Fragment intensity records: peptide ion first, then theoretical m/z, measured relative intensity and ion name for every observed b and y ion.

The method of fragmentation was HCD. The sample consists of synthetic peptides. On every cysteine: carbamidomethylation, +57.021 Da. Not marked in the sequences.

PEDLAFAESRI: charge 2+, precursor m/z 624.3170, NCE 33
227.103 36 b2
288.203 2 y2
342.130 100 b3
375.235 24 y3
455.214 18 b4
504.278 10 y4
526.251 13 b5
558.770 3 b10(2+)
575.315 30 y5
673.319 3 b6
722.383 62 y6
793.420 69 y7
906.504 25 y8
1021.531 54 y9
1150.574 29 y10

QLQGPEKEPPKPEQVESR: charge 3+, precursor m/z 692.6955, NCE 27
242.150 22 b2
262.151 28 y2
370.208 11 b3
422.712 28 y7(2+)
427.230 6 b4
583.812 100 y10(2+)
616.835 6 b11(2+)
712.381 6 y12(2+)
747.363 6 y6
825.428 22 y14(2+)
844.416 72 y7
853.939 67 y15(2+)
907.968 11 b16(2+)
910.463 33 b8
917.968 50 y16(2+)
974.510 6 y17(2+)
1069.564 11 y9
1166.616 6 y10
1232.663 6 b11

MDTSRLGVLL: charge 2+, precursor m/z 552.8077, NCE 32
132.102 17 y1
245.186 30 y2
247.075 20 b2
381.184 9 b7(2+)
430.718 7 b8(2+)
591.255 9 b5
757.493 13 y7
761.361 27 b7
858.541 54 y8
860.429 100 b8
973.568 65 y9

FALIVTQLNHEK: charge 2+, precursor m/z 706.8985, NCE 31
147.113 8 y1
219.113 76 b2
276.155 5 y2
332.197 100 b3
413.214 15 y3
435.227 6 y7(2+)
445.281 24 b4
484.762 10 y8(2+)
527.257 16 y4
541.304 14 y9(2+)
544.349 5 b5
597.846 24 y10(2+)
633.364 9 y11(2+)
640.341 16 y5
645.397 2 b6
768.400 16 y6
773.456 1 b7
869.448 77 y7
886.540 4 b8
968.516 97 y8
1081.600 37 y9
1137.641 2 b10
1194.684 12 y10
1265.721 1 y11
1266.684 2 b11